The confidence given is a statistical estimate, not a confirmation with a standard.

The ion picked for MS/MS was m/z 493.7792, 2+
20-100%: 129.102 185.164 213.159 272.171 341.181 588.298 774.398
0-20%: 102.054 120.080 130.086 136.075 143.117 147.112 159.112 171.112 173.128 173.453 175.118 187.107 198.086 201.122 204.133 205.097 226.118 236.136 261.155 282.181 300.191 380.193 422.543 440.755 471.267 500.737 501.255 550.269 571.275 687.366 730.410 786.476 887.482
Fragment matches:
129.102 y1-H2O
130.086 y1-NH3
147.112 y1
173.128 internal LS-CO
185.164 a2
187.107 y2-NH3
201.122 internal LS
204.133 y2
213.159 b2
282.181 b3-H2O
300.191 b3
687.366 y7
774.398 y8
887.482 y9
Call: VLSLPSADGK
Chance of being right: 99%
Mods: none; Elemental formula: C43H75N11O15; Calculated mass: 985.5444 Da; Residues the ladder does not order: L4-D8

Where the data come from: Sample conditions: material: cell lysate; treatment: vehicle (DMSO); time: 4 h. The protein sample was treated with trypsin for digestion. Acquisition instrument: Orbitrap Fusion.